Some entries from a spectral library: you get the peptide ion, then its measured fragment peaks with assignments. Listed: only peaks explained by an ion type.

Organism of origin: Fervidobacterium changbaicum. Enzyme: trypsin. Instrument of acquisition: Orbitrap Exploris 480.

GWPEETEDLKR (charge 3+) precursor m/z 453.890
175.119	49	y1
208.652	49	y3 2+
216.113	100	a2
244.108	56	b2
372.856	39	y9 3+
416.298	24	y3
558.778	47	y9 2+
761.415	50	y6
890.460	63	y7
1019.495	59	y8
Reliability: very strong

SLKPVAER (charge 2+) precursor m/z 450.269
158.092	1	y1-NH3
169.134	2	int. PV-CO
173.129	29	a2
175.119	13	y1
197.128	2	int. PV
201.123	5	b2
242.185	3	int. LK
268.165	1	int. PVA
286.164	5	y5 2+
341.700	4	y6-NH3 2+
350.213	10	y6 2+
358.172	2	y3-NH3
375.197	2	y3
397.210	1	int. PVAE
474.271	3	y4
554.297	3	y5-NH3
571.320	100	y5
699.415	14	y6
Reliability: very strong

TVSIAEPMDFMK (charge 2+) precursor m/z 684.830
120.080	24	Imm-F
129.102	28	y1-H2O
147.113	9	y1
169.097	6	int. VS-H2O
173.128	100	a2
187.108	5	int. VS
201.124	43	b2
270.145	26	b3-H2O
272.159	7	int. SIA
288.155	15	b3
344.128	8	int. PMD
425.224	10	y3
491.195	9	int. PMDF
540.242	6	y4
768.339	45	y6
879.371	9	y7-H2O
968.430	26	y8
1168.534	21	y10
Reliability: very strong